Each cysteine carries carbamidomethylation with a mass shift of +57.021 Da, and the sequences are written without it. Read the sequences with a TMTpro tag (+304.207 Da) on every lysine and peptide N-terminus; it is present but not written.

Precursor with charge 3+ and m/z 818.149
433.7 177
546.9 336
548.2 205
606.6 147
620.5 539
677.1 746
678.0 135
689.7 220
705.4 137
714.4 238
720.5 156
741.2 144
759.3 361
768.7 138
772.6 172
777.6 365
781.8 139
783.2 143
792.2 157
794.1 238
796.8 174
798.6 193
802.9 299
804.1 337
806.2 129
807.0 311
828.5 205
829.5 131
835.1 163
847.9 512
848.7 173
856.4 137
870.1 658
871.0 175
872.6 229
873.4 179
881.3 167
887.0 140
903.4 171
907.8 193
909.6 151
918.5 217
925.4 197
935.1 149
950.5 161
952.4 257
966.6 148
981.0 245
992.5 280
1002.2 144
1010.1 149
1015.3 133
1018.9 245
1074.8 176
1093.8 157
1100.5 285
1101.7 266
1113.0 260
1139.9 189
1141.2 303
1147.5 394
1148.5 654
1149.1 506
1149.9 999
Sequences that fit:
1. KELLFLSNANPSLLER (prob. 0.99)
Elemental formula: C99[13C]14H188N24[15N]4O31
Theoretical neutral mass: 2451.4346 Da
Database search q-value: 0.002
Protein: Small ribosomal subunit protein mS29 (DAP3, P51398)
Residues: 378-393
Taxon: Homo sapiens
Order not fixed by the main ion series: K1-E2, S12-L13, L14-E15
Peaks accounted for: {"y6": 714.4, "y7": 828.5, "y10": 1100.5, "y14++": 794.1, "b2++": 433.7, "b4++": 546.9, "b5++": 620.5, "b6++": 677.1, "b7++": 720.5, "b8++": 777.6, "b10++": 870.1, "b11++": 918.5, "b13++": 1018.9, "b15++": 1139.9, "b9-H2O++": 804.1, "y7 M+1": 829.5}

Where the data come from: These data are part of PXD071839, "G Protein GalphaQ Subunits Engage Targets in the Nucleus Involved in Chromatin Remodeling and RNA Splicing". The sample was sourced from Homo sapiens. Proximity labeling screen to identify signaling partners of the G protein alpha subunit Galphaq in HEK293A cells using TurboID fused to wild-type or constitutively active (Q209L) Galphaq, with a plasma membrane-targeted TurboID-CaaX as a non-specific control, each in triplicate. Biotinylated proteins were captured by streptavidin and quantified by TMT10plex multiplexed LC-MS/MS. Experimental condition: strain: HEK293A; material: cells; extract: streptavidin pulldown of biotinylated proteins; multiplexed conditions: Galphaq(Q209L)-TurboID, Galphaq(wild type)-TurboID, TurboID-CaaX control. The peptides come from proteins digested with trypsin. Fragmentation: CID; instrument: Orbitrap Fusion. The fragment scans are low resolution (about ±0.5 m/z).